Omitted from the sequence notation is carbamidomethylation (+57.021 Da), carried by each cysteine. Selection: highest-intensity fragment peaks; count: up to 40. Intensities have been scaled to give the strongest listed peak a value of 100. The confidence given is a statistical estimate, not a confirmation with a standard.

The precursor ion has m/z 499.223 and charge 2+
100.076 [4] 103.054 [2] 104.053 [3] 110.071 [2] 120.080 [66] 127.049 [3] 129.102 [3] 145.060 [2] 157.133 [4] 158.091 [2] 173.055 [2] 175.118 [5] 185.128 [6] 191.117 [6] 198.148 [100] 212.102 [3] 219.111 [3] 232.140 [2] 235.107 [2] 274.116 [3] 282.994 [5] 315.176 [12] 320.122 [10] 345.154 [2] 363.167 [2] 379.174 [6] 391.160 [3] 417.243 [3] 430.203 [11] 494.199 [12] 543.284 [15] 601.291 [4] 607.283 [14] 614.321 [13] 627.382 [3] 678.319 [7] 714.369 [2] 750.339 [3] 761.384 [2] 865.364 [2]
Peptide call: GDFAIDM[Oxidation]GR - 99%
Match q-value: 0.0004
Peaks accounted for: immonium M (104.053), immonium F (120.080), a2 (145.060), y1-NH3 (158.091), b2 (173.055), y1 (175.118), y2 (232.140), y3-CH4SO (315.176), b3 (320.122), a4 (363.167), y3 (379.174), b4 (391.160), y4-CH4SO (430.203), y4 (494.199), y5-CH4SO (543.284), y5 (607.283), y6-CH4SO (614.321), y6 (678.319)

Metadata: This sample is of Saccharomycopsis capsularis origin. Cleaved with trypsin. Instrument of acquisition: Q Exactive. Note that fragments of known charge are reported as if singly charged.